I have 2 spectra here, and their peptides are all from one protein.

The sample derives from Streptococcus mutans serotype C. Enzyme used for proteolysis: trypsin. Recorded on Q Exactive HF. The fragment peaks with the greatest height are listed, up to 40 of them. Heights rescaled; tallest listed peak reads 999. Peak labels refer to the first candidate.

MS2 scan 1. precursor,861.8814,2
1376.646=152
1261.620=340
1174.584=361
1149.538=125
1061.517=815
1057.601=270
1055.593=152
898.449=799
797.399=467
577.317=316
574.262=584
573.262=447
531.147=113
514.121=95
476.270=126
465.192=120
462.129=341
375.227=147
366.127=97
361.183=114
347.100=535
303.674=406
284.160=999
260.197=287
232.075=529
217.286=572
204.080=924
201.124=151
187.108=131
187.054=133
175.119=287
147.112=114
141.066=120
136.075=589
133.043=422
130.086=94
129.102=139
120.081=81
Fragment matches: 204.080: a2, 1061.517: y9, 898.449: y8, 136.075: immonium Y, 347.100: b3, 232.075: b2, 797.399: y7, 133.043: a1, 1174.584: y10, 462.129: b4, 1261.620: y11, 577.317: y5, 260.197: y2, 1376.646: y12, 201.124: int. SL, 375.227: y3, 129.102: y1-H2O, 476.270: y4, 147.112: y1, 531.147: b5-H2O, 130.086: y1-NH3
Putative peptide: C[+57.0215]ADDSLYTGYTTDIK
Match confidence: almost certain, 99%

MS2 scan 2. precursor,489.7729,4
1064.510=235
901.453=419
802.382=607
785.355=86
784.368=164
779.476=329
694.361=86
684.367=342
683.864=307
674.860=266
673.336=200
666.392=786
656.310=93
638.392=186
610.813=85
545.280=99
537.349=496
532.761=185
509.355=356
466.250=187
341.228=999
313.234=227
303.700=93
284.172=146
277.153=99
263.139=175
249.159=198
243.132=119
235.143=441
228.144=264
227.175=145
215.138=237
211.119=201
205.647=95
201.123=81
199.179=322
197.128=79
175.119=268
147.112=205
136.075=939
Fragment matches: 341.228: b3, 136.075: immonium Y, 666.392: b6, 802.382: y6, 537.349: b5, 235.143: int. YV-CO, 901.453: y7, 509.355: a5, 779.476: b7, 199.179: int. LI-CO, 228.144: b2, 215.138: int. EL-CO, 1064.510: y8, 313.234: a3, 147.112: y1, 211.119: b2-NH3, 673.336: y5, 249.159: int. IY-CO, 638.392: a6, 532.761: y8++, 263.139: int. YV, 784.368: y6-H2O, 284.172: y2, 227.175: int. LI, 243.132: int. EL, 545.280: y4, 277.153: int. IY, 656.310: y5-NH3, 785.355: y6-NH3, 197.128: int. PV
Putative peptide: ARLPVELIYVEQFNHK
Match confidence: almost certain, 99%

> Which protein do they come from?
GIY-YIG nuclease family protein (IGS65_004890, A0AAX1JZ45).

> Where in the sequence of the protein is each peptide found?
CADDSLYTGYTTDIK (259-273), ARLPVELIYVEQFNHK (290-305).

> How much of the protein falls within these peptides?
31 of 339 residues, which is 9%.